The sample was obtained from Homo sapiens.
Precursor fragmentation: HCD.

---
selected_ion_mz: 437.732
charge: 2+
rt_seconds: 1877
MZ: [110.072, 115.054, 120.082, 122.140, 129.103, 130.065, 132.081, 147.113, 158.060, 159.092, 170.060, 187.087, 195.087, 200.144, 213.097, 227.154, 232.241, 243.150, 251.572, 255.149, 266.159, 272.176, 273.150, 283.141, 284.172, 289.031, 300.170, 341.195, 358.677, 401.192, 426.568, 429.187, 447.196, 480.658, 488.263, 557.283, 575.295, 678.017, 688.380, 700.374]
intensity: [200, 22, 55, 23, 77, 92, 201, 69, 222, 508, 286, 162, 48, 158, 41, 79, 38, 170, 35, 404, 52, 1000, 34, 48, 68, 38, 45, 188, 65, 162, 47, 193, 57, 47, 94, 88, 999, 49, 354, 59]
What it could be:
  WISFGHK [high]
Formula: C43H59N11O9; Theoretical neutral mass: 873.4497 Da; Matched intensity: 61%; Order not fixed by the main ion series: none
Peak labels:
- y(1), 147.113
- y(2), 284.172
- y(3), 341.195
- y(4), 488.263
- y(5), 575.295
- y(6), 688.380
- b(2), 300.170
- y(1)-H2O, 129.103
- y(5)-H2O, 557.283
- a(2), 272.176
- GH internal, 195.087
- SFGH internal, 429.187
- imm H, 110.072
- imm F, 120.082
- imm W, 159.092